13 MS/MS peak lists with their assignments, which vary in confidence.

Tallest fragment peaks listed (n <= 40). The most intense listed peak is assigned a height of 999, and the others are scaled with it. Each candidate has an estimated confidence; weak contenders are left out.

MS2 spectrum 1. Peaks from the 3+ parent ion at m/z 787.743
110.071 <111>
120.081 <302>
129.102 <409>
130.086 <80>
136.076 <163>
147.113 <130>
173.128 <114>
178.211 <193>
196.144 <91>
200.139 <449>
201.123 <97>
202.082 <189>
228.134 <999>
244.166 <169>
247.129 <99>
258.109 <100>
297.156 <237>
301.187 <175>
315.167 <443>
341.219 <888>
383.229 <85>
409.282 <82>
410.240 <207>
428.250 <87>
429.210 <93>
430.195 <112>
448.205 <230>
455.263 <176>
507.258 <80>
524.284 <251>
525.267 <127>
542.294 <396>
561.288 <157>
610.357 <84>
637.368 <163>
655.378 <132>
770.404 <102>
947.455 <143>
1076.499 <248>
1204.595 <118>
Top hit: not identified

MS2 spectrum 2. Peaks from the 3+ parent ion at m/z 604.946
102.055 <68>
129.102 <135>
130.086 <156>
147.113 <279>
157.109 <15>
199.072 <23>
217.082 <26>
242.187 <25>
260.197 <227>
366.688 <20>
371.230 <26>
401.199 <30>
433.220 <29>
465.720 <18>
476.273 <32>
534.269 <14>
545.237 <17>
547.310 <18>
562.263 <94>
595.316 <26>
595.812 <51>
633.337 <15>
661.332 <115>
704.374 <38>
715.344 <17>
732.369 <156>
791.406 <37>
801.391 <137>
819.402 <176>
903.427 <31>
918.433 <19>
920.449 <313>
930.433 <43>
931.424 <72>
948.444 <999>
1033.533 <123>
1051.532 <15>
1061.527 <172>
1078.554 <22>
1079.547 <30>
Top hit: not identified

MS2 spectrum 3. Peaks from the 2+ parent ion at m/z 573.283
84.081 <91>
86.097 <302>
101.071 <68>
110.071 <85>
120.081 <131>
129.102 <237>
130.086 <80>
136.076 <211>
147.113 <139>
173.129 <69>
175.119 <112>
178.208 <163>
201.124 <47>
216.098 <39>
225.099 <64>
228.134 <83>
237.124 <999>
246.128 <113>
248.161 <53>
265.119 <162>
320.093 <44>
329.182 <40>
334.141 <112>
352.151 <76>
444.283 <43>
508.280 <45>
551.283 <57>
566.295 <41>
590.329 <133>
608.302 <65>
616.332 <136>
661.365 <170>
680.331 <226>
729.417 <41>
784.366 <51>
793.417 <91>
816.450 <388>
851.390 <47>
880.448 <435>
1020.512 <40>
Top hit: TYSIGDM(ox)LTK selected as M+1
Confidence: confident
Calculated mass: 1143.5482 Da
Share of listed intensity explained: 73%
What each peak is: 84.081 imm(K-NH3); 86.097 imm(L/I); 129.102 y1-H2O; 130.086 y1-NH3; 136.076 imm(Y); 147.113 y1; 173.129 SI-CO internal; 201.124 SI internal; 237.124 a2; 248.161 y2; 265.119 b2; 320.093 GDM(ox) internal; 334.141 b3-H2O; 352.151 b3; 444.283 y4-CH4SO; 508.280 y4; 616.332 y6-CH4SO; 680.331 y6; 729.417 y7-CH4SO; 793.417 y7; 816.450 y8-CH4SO; 880.448 y8

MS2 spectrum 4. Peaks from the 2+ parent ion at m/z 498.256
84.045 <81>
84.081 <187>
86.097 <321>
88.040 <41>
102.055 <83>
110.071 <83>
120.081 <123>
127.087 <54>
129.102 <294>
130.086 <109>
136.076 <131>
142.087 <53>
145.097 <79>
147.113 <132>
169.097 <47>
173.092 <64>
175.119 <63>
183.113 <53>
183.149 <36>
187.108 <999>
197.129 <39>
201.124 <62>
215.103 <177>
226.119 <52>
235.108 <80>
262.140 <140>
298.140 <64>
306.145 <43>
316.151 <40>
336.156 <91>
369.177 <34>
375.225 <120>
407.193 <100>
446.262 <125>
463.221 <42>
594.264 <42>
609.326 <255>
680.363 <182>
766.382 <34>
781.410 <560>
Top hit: SN(deam)LAYN(deam)ALK
Confidence: confident
Calculated mass: 994.4971 Da
Share of listed intensity explained: 36%
What each peak is: 84.081 imm(K-NH3); 86.097 imm(L/I); 129.102 y1-H2O; 130.086 y1-NH3; 136.076 imm(Y); 147.113 y1; 298.140 b3-H2O; 316.151 b3; 369.177 b4-H2O; 446.262 y4; 463.221 N(deam)LAY internal; 609.326 y5; 680.363 y6

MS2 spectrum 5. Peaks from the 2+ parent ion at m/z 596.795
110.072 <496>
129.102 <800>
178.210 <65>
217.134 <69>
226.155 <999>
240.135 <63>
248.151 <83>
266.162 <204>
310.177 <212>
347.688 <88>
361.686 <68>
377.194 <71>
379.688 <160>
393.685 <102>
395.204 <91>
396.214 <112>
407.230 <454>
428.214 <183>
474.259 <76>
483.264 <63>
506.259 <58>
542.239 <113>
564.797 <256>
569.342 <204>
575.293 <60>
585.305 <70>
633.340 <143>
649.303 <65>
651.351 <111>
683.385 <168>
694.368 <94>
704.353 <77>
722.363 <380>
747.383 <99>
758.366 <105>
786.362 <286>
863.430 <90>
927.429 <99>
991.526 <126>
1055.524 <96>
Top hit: HKEM(ox)PFPKY
Confidence: confident
Calculated mass: 1191.5747 Da
Share of listed intensity explained: 49%
What each peak is: 110.072 imm(H); 248.151 b2-H2O; 266.162 b2; 310.177 y2; 377.194 b3-H2O; 393.685 b6++; 395.204 b3; 407.230 y3; 506.259 b8++; 542.239 b4; 564.797 precursor-CH4SO++; 575.293 b5-CH4SO; 651.351 y5; 722.363 b6-CH4SO; 758.366 a6; 786.362 b6; 863.430 y7-CH4SO; 927.429 y7; 991.526 y8-CH4SO; 1055.524 y8

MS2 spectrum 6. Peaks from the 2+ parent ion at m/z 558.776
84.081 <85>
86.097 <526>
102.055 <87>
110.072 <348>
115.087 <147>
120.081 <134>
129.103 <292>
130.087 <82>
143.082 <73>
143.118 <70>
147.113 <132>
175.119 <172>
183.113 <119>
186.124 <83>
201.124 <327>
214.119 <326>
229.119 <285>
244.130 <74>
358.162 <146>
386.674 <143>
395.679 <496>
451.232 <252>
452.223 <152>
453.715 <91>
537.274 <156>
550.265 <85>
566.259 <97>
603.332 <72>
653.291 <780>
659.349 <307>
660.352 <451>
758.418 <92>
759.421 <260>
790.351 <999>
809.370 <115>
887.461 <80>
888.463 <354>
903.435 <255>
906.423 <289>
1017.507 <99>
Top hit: (ac)-GIIHSDFER selected as M+1
Confidence: fairly confident
Calculated mass: 1114.5407 Da
Share of listed intensity explained: 49%
What each peak is: 86.097 imm(L/I); 102.055 imm(E); 110.072 imm(H); 120.081 imm(F); 175.119 y1; 386.674 y6-H2O++; 395.679 y6++; 451.232 y3; 452.223 y7++; 566.259 y4; 653.291 y5; 790.351 y6; 903.435 y7

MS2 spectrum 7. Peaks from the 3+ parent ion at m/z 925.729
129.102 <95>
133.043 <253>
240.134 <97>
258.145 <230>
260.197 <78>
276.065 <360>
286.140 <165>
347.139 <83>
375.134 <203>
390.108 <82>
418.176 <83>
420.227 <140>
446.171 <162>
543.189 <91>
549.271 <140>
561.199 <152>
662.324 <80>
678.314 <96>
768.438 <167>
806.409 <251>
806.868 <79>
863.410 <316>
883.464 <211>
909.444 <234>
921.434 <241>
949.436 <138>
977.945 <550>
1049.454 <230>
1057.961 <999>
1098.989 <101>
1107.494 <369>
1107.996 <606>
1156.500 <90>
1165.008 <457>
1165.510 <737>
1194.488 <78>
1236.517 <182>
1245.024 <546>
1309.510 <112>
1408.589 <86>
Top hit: N(deam)GIC(cam)DVC(cam)GGDLYQREDDKEEC(cam)LK selected as M+1
Confidence: confident
Calculated mass: 2773.1629 Da
Share of listed intensity explained: 88%
What each peak is: 129.102 y1-H2O; 133.043 imm(C(cam)); 258.145 a3; 260.197 y2; 276.065 C(cam)D internal; 286.140 b3; 375.134 C(cam)DV internal; 390.108 C(cam)GGD internal; 418.176 a4; 420.227 y3; 446.171 b4; 543.189 b5-H2O; 549.271 y4; 561.199 b5; 678.314 y5; 806.409 y6; 806.868 y12++; 863.410 y13++; 921.434 y7; 949.436 y15++; 977.945 y16++; 1049.454 y17-NH3++; 1057.961 y17++; 1098.989 y18-NH3++; 1107.494 y18++; 1107.996 y18++ 13C; 1156.500 y19-NH3++; 1165.008 y19++; 1165.510 y9; 1236.517 y20-NH3++; 1245.024 y20++

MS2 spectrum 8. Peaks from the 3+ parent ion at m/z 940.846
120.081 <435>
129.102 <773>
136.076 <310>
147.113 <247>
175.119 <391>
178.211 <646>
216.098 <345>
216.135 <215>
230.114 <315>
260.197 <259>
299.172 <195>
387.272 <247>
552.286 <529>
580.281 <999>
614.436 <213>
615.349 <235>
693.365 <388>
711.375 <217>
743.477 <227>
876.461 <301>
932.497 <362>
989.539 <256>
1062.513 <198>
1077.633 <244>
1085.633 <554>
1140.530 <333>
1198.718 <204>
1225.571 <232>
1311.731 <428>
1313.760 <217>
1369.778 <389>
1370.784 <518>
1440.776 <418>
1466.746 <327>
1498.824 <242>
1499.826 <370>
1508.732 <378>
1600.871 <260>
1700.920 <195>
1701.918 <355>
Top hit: none found

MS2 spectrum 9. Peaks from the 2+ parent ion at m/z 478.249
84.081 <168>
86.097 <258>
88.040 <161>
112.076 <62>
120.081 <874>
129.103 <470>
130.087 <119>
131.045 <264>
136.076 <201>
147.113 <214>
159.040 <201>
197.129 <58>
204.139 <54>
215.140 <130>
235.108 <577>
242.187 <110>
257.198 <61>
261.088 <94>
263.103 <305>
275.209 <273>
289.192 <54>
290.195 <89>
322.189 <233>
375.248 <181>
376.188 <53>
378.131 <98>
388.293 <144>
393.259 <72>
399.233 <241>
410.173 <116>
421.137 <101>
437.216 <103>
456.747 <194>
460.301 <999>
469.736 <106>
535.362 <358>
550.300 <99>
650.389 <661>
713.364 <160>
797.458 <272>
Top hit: (ac)-DFDFLKK selected as M+1
Confidence: fairly confident
Calculated mass: 953.4858 Da
Share of listed intensity explained: 49%
What each peak is: 84.081 imm(K-NH3); 86.097 imm(L/I); 88.040 imm(D); 120.081 imm(F); 129.103 y1-H2O; 130.087 y1-NH3; 147.113 y1; 257.198 y2-H2O; 275.209 y2; 376.188 DFL internal; 388.293 y3; 399.233 y6++; 410.173 FDF internal; 535.362 y4; 650.389 y5; 797.458 y6

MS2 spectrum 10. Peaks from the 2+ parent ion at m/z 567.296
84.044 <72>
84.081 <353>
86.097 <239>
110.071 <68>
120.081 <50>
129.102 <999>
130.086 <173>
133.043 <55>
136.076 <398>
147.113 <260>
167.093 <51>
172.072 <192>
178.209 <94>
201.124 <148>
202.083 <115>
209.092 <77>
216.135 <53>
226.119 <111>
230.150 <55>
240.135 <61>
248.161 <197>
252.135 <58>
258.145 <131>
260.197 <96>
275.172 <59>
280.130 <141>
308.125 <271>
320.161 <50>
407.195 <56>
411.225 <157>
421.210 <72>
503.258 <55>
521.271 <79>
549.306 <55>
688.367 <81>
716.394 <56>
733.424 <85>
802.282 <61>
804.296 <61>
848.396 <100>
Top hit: unidentified

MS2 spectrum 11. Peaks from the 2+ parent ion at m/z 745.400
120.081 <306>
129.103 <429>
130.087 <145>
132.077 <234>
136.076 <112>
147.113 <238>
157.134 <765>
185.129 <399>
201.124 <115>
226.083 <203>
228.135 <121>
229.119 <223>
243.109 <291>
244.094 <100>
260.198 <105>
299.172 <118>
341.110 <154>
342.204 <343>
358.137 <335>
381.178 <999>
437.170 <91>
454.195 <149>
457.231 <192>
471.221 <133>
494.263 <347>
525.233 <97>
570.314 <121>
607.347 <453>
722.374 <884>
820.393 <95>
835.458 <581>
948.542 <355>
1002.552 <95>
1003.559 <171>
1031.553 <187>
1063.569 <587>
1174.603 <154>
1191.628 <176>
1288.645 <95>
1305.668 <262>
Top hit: no confident match

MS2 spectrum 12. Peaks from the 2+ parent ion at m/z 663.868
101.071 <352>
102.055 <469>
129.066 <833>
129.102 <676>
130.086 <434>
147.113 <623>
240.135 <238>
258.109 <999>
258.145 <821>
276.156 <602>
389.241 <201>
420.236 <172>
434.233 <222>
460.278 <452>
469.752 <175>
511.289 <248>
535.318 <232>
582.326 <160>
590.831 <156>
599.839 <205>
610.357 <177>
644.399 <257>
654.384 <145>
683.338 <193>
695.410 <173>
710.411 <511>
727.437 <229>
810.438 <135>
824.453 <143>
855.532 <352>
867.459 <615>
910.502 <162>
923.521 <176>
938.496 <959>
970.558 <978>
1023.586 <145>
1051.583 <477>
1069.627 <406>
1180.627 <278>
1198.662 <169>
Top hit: no reliable match

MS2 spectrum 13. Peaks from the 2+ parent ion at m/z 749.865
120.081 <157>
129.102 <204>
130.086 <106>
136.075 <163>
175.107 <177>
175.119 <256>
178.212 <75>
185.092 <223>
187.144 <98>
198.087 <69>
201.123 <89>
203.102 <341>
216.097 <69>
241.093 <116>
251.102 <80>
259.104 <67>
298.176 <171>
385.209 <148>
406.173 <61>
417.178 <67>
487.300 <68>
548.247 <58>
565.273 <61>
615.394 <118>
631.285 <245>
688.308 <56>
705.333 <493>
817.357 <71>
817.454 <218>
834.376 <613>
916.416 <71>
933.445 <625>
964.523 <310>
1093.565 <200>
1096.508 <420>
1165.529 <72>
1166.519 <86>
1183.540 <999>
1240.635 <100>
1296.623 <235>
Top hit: (ac)-TN(deam)FEFSDKLQAR
Confidence: confident
Calculated mass: 1497.7100 Da
Share of listed intensity explained: 18%
What each peak is: 120.081 imm(F); 175.119 y1; 487.300 y4; 615.394 y5; 817.454 y7; 964.523 y8; 1093.565 y9; 1240.635 y10

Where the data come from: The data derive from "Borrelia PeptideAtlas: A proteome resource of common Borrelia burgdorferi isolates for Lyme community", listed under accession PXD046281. Material from Borreliella burgdorferi was analysed. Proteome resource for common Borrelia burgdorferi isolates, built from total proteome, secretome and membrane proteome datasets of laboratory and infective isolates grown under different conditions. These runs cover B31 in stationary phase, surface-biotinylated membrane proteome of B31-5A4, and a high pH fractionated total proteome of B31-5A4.